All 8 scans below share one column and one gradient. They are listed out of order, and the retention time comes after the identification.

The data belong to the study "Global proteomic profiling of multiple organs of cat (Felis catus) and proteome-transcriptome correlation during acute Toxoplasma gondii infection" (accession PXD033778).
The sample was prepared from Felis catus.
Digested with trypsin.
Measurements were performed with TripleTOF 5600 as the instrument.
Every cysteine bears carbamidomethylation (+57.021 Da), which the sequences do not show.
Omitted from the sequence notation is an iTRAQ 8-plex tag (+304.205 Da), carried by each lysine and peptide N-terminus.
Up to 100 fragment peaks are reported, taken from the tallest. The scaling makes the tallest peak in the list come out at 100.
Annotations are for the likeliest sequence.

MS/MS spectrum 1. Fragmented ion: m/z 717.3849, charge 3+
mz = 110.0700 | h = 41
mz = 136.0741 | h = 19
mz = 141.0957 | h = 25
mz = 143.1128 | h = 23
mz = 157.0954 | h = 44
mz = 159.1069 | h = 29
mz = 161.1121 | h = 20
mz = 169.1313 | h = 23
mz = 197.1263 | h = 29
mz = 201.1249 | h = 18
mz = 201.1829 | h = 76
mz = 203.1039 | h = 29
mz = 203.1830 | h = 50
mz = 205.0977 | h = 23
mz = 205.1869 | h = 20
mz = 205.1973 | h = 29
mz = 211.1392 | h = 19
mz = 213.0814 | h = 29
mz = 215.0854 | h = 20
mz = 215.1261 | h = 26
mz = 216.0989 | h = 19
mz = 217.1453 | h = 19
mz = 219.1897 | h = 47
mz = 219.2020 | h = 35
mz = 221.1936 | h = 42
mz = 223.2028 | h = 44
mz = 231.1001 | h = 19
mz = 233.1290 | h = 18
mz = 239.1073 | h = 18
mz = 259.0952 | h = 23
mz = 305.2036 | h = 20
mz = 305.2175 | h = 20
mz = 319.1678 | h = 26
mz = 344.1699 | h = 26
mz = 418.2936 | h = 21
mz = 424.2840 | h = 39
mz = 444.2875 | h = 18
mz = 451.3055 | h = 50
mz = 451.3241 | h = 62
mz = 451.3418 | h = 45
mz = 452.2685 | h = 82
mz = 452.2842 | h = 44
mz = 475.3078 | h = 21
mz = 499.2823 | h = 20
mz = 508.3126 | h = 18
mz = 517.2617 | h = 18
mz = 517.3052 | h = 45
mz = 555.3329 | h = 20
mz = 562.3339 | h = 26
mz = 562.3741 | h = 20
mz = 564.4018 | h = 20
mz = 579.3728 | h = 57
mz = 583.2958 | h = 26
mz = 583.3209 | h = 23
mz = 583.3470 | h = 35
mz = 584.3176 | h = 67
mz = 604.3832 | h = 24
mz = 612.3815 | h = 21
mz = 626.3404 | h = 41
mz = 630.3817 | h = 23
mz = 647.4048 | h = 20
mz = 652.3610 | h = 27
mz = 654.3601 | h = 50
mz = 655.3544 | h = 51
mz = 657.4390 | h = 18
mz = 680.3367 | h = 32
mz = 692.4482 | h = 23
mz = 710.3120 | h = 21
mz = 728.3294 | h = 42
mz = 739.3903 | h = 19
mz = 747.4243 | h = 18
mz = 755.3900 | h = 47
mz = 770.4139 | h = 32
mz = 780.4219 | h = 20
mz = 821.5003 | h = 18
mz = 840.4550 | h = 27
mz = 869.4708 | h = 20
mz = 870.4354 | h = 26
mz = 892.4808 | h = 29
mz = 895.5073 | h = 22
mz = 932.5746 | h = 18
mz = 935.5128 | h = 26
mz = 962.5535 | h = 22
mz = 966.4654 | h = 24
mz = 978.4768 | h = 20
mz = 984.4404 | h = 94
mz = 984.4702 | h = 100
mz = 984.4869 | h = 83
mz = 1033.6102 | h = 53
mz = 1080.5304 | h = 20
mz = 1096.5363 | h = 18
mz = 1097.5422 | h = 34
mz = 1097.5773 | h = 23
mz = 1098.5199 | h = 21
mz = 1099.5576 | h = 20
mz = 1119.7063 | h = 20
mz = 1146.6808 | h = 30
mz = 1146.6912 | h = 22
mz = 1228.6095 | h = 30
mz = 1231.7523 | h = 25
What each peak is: y1 +K (451.3241); y2 +Q (579.3728); y3 +L (692.4482); y4 +E (821.5003); b1 +F (452.2842); b2 +M (583.3209); b3 +A (654.3601); b6 +TND (984.4702); b7 +L (1097.5773); b8 +M (1228.6095); b6-H2O (966.4654); b7-NH3 (1080.5304); a1 (424.2840); a2 (555.3329)
Proposed peptide: FMATNDLMTELQK [confident]
RT: 45.1 min

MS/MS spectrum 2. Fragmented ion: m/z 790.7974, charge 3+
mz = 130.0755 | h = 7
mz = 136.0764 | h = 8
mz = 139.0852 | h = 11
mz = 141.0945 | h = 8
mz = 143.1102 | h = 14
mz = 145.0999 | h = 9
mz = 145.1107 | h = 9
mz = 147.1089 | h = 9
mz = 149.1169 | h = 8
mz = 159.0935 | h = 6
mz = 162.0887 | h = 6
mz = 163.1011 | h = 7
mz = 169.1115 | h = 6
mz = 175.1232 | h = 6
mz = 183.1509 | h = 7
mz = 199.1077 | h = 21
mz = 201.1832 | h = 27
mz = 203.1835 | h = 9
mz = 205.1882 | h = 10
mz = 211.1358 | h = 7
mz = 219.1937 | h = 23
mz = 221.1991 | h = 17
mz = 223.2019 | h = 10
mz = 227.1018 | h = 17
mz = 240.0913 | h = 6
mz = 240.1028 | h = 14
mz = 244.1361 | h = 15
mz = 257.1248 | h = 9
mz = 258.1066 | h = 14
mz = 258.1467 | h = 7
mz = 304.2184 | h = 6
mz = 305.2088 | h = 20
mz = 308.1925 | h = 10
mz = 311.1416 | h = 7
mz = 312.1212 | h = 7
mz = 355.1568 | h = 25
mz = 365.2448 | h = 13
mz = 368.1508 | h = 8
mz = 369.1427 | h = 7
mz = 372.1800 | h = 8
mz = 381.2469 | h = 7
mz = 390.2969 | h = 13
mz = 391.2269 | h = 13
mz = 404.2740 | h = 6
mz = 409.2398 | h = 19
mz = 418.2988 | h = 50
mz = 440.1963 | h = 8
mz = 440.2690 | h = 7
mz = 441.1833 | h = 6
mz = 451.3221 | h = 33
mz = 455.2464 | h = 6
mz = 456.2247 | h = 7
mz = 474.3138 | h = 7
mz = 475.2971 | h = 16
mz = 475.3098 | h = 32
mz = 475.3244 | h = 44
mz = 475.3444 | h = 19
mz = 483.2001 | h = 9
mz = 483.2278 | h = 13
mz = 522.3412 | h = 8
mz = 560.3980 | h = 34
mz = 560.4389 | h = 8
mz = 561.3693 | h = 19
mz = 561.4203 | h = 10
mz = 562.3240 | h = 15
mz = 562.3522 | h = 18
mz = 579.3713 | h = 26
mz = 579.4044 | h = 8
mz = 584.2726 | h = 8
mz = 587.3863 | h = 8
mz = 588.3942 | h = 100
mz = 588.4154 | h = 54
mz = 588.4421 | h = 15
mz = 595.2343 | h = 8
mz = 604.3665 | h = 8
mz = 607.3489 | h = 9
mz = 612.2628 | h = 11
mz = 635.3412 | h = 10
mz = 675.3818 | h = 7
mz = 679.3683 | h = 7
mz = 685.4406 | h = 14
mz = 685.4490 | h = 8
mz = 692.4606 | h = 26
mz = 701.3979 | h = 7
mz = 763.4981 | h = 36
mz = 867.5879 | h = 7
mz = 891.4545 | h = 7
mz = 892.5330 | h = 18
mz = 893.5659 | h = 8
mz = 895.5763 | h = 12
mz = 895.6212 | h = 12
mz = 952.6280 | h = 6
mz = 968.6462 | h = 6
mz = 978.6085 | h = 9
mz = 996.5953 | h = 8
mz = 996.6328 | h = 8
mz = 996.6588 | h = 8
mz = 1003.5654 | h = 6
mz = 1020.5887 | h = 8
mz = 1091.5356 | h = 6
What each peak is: y1 +K (451.3221); y2 +Q (579.3713); y3 +L (692.4606); y4 +A (763.4981); y5 +E (892.5330); y6 +Q (1020.5887); b1 +L (418.2988); b2 +G (475.3244); b3 +L (588.3942); b4 +P (685.4490); b6 +PL (895.5763); b7 +T (996.6328); y2-NH3 (562.3522); y6-NH3 (1003.5654); y9-NH3^2 (679.3683); b7-H2O (978.6085); a1 (390.2969); a3 (560.3980); a6 (867.5879); int. LPP (308.1925); int. PEQ (355.1568); int. PPLT (409.2398); tag ion (305.2088)
Proposed peptide: LGLPPLTPEQQEALQK [confident]
RT: 38.3 min

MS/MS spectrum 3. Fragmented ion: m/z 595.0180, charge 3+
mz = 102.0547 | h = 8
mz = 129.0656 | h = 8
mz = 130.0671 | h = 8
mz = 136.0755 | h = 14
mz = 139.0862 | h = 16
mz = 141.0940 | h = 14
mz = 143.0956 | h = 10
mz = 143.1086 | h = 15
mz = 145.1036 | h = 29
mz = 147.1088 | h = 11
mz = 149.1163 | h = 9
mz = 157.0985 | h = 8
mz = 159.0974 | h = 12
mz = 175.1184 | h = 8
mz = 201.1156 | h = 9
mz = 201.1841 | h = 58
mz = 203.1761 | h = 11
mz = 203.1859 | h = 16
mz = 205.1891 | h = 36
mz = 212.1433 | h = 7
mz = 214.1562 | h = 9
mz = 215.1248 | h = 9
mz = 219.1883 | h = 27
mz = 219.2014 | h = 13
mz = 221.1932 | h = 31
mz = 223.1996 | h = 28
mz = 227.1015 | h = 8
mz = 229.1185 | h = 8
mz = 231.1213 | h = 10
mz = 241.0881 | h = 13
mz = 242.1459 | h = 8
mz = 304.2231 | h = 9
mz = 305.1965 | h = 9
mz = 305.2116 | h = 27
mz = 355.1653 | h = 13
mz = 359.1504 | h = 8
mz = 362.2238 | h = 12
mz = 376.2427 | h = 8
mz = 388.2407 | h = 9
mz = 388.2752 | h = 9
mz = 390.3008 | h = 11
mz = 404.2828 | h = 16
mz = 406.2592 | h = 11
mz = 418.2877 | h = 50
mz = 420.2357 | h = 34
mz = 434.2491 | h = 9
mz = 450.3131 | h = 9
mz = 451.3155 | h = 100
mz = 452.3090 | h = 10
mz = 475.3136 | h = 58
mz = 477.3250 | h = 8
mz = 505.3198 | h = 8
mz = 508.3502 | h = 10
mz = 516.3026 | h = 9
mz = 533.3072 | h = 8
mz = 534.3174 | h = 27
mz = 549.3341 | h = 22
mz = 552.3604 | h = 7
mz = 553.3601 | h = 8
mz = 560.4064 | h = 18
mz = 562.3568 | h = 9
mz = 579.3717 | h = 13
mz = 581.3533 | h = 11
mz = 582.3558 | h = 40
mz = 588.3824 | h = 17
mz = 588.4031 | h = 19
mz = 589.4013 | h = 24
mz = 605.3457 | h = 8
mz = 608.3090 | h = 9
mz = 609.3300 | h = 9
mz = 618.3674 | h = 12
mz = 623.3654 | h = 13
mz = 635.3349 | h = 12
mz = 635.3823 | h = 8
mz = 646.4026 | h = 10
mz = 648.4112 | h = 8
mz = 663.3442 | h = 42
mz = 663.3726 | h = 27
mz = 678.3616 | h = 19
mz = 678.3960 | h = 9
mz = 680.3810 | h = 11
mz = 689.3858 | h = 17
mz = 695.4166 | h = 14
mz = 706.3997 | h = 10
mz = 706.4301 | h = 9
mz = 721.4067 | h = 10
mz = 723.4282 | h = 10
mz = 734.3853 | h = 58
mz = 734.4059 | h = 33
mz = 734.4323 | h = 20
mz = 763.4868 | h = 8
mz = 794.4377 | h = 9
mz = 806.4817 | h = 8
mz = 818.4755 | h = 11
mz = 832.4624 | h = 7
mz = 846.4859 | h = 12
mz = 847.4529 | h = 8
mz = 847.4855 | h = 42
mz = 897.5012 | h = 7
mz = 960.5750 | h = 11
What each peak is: y1 +K (451.3155); y2 +M (582.3558); b1 +T (406.2592); b2 +Q (534.3174); b3 +E (663.3726); b4 +A (734.4059); b5 +I (847.4855); b6 +I (960.5750); y4-NH3 (806.4817); b2-H2O (516.3026); a4 (706.3997); imm. E (102.0547); tag ion (305.2116)
Proposed peptide: TQEAIIQIMK [confident]
RT: 38.1 min

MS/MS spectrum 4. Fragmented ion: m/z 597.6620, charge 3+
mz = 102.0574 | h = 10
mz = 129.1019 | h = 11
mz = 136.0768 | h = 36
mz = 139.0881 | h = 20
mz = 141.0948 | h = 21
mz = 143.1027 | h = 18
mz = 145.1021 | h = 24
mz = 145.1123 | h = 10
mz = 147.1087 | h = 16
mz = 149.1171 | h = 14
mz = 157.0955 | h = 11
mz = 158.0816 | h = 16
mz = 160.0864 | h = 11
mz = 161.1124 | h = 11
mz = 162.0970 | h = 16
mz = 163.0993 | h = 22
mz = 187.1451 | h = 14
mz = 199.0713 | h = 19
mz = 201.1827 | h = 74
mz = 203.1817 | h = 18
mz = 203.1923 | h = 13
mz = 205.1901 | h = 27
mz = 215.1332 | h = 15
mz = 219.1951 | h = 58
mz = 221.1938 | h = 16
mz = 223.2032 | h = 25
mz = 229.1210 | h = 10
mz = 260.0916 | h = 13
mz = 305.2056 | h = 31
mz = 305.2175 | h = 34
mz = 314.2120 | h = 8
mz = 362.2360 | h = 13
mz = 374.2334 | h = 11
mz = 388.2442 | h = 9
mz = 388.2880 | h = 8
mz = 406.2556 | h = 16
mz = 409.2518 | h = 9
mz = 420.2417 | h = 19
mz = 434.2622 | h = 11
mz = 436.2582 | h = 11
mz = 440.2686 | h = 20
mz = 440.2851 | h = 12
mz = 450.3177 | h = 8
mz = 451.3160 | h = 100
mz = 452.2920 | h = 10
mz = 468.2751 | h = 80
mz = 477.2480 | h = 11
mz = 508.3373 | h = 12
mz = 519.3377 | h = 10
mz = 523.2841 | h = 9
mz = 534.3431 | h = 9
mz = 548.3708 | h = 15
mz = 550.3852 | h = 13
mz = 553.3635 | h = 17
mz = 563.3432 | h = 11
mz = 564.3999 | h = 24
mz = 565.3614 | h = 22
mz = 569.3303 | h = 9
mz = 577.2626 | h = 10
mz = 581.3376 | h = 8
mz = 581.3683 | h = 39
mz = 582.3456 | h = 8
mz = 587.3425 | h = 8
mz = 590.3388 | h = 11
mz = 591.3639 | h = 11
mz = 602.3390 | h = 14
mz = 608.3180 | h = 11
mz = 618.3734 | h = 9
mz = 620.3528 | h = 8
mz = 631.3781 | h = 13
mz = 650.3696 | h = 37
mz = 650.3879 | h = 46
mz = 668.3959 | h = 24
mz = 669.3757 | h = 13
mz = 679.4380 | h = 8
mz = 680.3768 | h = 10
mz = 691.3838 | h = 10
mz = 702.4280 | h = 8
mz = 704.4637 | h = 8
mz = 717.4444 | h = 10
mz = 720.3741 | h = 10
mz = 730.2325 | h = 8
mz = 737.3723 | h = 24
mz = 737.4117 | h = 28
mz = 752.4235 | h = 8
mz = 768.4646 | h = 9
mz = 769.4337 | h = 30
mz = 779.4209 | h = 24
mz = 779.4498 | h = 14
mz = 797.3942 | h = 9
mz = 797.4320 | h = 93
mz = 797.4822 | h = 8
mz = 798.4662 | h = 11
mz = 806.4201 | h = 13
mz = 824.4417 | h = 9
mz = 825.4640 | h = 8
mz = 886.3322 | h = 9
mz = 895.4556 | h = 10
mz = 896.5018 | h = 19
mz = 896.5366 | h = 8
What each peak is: y1 +K (451.3160); y2 +N (565.3614); y3 +D (680.3768); y4 +G (737.4117); y5 +S (824.4417); b1 +Y (468.2751); b2 +L (581.3683); b3 +S (668.3959); b4 +E (797.4320); b5 +V (896.5018); y4-NH3 (720.3741); y5-H2O (806.4201); b2-H2O (563.3432); b3-H2O (650.3879); b4-H2O (779.4209); a1 (440.2851); a2 (553.3635); a4 (769.4337); imm. Y (136.0768)
Proposed peptide: YLSEVASGDNK [confident]
RT: 29.9 min

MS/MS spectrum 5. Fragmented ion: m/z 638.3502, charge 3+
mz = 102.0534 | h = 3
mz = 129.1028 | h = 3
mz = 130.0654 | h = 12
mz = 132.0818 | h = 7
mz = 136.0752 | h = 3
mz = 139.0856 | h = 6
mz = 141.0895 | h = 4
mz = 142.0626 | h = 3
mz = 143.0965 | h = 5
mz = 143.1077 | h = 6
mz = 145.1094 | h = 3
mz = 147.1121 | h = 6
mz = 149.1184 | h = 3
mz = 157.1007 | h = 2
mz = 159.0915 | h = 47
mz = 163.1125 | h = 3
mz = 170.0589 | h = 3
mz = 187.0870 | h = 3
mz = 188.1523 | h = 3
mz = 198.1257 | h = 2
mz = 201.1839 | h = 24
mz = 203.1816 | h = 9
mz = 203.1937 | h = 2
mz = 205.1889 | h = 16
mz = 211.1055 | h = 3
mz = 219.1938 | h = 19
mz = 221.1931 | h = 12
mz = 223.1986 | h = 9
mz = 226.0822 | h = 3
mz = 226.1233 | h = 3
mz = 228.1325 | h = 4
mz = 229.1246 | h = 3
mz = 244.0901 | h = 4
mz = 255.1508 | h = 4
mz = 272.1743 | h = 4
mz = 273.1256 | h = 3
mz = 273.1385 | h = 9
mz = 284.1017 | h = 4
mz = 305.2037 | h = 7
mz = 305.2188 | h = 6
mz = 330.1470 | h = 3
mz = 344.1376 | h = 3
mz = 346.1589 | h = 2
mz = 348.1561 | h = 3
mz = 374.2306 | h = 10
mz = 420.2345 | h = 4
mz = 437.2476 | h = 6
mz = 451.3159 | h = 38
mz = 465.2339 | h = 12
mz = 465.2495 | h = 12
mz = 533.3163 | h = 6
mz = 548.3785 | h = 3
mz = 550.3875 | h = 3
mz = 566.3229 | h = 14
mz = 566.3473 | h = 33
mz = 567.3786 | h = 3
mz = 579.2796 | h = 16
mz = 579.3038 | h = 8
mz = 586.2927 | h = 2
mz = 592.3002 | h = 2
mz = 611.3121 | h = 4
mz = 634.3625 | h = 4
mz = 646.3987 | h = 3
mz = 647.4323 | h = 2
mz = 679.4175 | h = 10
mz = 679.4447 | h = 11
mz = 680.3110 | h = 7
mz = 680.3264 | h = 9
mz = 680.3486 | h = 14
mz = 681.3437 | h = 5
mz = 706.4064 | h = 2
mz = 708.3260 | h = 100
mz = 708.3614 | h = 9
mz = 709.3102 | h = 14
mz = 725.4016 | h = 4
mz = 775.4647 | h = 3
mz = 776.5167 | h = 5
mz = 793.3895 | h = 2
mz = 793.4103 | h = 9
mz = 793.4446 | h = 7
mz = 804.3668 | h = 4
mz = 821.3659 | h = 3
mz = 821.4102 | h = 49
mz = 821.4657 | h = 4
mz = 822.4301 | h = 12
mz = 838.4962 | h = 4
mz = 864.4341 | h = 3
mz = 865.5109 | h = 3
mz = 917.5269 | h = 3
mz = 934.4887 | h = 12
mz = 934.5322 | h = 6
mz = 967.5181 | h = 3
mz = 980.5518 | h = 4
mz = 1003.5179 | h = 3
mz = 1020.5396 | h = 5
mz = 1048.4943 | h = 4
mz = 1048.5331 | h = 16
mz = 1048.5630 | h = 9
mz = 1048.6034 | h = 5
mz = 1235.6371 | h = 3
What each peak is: y1 +K (451.3159); y2 +D (566.3473); y3 +L (679.4175); y4 +W (865.5109); b1 +C (465.2495); b2 +N (579.2796); b3 +E (708.3260); b4 +I (821.4102); b5 +I (934.4887); b6 +N (1048.5331); a1 (437.2476); a3 (680.3264); a4 (793.4103); a6 (1020.5396); int. NE-H2O (226.0822); int. IN (228.1325); int. NE (244.0901); imm. E (102.0534); imm. W (159.0915)
Proposed peptide: CNEIINWLDK [confident]
RT: 44.0 min

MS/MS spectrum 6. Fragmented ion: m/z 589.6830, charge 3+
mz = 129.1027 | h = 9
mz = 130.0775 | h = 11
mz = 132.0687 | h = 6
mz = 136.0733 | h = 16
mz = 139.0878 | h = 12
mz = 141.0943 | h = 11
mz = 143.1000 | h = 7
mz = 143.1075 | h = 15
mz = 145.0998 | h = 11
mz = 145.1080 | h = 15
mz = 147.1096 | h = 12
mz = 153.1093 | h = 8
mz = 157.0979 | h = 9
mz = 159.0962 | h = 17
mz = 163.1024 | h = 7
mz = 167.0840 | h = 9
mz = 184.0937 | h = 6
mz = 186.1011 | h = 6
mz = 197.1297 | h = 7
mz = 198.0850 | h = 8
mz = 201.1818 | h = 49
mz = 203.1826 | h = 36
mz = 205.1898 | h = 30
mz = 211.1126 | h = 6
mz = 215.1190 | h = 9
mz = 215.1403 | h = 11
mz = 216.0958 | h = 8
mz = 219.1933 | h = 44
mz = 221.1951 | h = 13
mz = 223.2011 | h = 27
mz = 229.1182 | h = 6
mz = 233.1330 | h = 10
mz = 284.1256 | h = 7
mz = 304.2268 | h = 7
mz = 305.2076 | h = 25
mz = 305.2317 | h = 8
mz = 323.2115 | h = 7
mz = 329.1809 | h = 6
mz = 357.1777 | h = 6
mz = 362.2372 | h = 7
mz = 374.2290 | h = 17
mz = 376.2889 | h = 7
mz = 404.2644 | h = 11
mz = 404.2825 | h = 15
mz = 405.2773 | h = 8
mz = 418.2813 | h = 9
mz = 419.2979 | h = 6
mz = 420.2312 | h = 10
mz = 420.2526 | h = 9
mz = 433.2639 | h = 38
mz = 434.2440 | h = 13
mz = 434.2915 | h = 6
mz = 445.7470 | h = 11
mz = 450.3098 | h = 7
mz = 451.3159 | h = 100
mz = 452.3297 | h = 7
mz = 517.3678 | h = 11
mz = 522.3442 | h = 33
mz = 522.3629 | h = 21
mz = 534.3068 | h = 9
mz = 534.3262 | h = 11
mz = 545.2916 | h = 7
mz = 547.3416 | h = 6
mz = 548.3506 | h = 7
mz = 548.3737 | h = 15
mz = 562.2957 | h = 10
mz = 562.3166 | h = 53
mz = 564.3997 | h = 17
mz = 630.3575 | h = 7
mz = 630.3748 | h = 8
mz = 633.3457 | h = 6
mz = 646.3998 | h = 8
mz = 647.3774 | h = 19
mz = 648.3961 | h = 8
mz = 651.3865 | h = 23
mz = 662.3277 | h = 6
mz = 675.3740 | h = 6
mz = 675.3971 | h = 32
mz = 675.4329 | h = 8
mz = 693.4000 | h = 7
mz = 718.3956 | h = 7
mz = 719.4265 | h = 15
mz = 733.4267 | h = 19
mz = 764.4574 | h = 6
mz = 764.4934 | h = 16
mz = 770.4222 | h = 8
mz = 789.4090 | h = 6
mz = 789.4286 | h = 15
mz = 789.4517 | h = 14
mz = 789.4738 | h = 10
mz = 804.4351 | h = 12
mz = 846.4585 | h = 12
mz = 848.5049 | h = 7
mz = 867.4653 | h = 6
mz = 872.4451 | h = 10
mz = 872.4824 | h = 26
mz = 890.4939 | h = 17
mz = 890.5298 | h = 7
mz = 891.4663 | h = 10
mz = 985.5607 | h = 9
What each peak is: y1 +K (451.3159); y2 +A (522.3629); y3 +E (651.3865); y4 +L (764.4934); b1 +Q (433.2639); b2 +E (562.3166); b3 +I (675.3971); b4 +N (789.4517); b5 +T (890.4939); y1-NH3 (434.2915); y4-NH3^2 (374.2290); b2-NH3 (545.2916); b5-H2O (872.4824); b6-H2O (985.5607); a1 (405.2773); a2 (534.3262); int. INT (329.1809); int. EIN (357.1777)
Proposed peptide: QEINTLLEAK [confident]
RT: 36.1 min

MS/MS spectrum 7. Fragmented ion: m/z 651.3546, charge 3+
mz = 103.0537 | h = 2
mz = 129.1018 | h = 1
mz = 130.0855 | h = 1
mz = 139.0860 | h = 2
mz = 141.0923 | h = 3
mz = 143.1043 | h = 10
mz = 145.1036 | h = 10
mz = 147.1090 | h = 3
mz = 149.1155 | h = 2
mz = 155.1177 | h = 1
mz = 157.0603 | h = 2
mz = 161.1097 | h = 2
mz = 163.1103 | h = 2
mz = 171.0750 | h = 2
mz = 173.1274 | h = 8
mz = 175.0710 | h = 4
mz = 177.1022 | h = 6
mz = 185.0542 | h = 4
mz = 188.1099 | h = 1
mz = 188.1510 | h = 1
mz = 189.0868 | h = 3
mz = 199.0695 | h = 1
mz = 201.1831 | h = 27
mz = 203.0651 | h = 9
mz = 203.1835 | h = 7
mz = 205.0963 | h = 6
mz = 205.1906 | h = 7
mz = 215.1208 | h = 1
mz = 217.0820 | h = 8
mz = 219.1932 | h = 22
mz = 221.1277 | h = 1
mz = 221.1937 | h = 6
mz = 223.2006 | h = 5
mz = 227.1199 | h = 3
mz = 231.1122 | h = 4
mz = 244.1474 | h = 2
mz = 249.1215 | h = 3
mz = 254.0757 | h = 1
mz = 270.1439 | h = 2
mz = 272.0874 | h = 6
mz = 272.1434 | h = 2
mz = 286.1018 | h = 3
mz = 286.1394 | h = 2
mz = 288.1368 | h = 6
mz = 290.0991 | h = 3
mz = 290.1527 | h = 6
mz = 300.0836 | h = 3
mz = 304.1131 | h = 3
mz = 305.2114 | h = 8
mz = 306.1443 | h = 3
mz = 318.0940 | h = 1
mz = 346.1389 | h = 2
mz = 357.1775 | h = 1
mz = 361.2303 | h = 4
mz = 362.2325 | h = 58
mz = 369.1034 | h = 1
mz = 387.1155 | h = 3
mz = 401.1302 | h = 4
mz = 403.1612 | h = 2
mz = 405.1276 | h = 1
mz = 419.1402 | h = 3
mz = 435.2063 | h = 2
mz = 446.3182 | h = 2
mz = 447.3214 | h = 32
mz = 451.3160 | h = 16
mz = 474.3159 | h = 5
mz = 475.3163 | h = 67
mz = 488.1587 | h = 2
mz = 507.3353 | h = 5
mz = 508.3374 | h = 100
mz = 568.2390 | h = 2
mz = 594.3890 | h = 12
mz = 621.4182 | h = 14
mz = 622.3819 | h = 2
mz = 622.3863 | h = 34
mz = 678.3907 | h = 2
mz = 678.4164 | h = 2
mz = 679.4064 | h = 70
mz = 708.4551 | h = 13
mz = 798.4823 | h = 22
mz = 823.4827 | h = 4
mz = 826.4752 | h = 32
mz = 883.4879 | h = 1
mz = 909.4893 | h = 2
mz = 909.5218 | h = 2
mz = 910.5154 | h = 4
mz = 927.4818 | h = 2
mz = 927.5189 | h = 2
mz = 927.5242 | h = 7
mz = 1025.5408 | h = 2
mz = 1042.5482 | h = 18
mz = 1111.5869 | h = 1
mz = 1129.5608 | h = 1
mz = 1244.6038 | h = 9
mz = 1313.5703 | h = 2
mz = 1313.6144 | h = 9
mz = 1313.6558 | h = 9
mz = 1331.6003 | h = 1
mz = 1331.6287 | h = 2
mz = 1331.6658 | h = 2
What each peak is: y1 +K (451.3160); y2 +G (508.3374); y3 +I (621.4182); y4 +S (708.4551); y5 +D (823.4827); y6 +S (910.5154); y7 +D (1025.5408); b1 +G (362.2325); b2 +I (475.3163); b3 +F (622.3863); b4 +G (679.4064); b5 +F (826.4752); b6 +T (927.5242); b7 +D (1042.5482); b9 +SD (1244.6038); b10 +S (1331.6287); y10-NH3 (1313.6558); b6-H2O (909.5218); b10-H2O (1313.6144); a2 (447.3214); a3 (594.3890); a5 (798.4823); int. DS-CO (175.0710); int. FG-CO (177.1022); int. DS-H2O (185.0542); int. TD-CO (189.0868); int. TD-H2O (199.0695); int. DS (203.0651); int. FG (205.0963); int. TD (217.0820); int. FT-CO (221.1277); int. FT-H2O (231.1122); int. FT (249.1215); int. SDS-H2O (272.0874); int. TDS-H2O (286.1018); int. SDS (290.0991); int. DSD-H2O (300.0836); int. TDS (304.1131); int. GFT (306.1443); int. DSD (318.0940); int. TDSD (419.1402); tag ion (305.2114)
Proposed peptide: GIFGFTDSDSIGK [confident]
RT: 39.6 min

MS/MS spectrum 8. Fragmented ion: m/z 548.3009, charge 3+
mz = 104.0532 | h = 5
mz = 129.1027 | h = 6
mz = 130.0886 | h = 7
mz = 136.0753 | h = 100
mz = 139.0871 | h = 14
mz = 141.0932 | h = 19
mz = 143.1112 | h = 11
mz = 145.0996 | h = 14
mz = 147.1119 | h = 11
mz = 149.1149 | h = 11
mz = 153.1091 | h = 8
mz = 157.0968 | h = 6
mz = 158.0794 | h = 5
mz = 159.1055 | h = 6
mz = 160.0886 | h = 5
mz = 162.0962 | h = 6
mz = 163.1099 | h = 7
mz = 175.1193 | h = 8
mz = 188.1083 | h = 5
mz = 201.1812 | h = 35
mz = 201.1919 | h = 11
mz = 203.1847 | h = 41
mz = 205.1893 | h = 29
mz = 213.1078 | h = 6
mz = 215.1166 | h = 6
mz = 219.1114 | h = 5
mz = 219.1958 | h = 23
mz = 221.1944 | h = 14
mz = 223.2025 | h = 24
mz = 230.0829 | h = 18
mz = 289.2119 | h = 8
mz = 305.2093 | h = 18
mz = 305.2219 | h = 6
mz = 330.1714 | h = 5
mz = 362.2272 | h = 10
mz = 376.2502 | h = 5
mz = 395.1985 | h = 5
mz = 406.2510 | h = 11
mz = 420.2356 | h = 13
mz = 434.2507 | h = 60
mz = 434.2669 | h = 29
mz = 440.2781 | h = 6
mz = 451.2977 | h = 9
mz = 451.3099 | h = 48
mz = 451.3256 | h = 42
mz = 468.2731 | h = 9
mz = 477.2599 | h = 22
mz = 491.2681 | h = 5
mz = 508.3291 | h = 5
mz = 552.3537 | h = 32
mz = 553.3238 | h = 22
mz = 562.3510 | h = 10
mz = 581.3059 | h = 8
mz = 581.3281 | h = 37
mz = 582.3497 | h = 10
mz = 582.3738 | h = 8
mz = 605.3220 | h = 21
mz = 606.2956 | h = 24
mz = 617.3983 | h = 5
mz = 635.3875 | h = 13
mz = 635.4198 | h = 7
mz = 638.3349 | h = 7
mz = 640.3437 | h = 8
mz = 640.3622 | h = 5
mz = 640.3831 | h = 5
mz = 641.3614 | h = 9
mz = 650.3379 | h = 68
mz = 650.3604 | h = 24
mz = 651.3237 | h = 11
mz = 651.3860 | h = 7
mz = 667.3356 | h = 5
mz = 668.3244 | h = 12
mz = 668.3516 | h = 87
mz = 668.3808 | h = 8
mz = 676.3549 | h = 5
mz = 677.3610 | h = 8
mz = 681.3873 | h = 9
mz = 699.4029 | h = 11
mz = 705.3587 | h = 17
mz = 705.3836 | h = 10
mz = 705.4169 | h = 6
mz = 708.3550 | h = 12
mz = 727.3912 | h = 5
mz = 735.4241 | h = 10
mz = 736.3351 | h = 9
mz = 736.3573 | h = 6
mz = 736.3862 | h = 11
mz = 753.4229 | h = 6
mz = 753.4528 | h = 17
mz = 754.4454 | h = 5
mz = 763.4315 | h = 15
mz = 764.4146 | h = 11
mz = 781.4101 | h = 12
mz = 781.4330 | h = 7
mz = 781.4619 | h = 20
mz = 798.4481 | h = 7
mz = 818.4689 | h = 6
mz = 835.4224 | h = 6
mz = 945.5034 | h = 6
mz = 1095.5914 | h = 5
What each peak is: y1 +K (451.3256); y2 +T (552.3537); y3 +M(+15.99) (699.4029); y7^2 (605.3220); b1 +E (434.2507); b2 +F (581.3281); b3 +S (668.3516); b4 +I (781.4330); y3-H2O (681.3873); b3-H2O (650.3379); b4-H2O (763.4315); a1 (406.2510); a2 (553.3238); a3 (640.3622); imm. M (104.0532); imm. Y (136.0753); tag ion (305.2093)
Proposed peptide: EFSIYM(+15.99)TK [confident]
RT: 30.2 min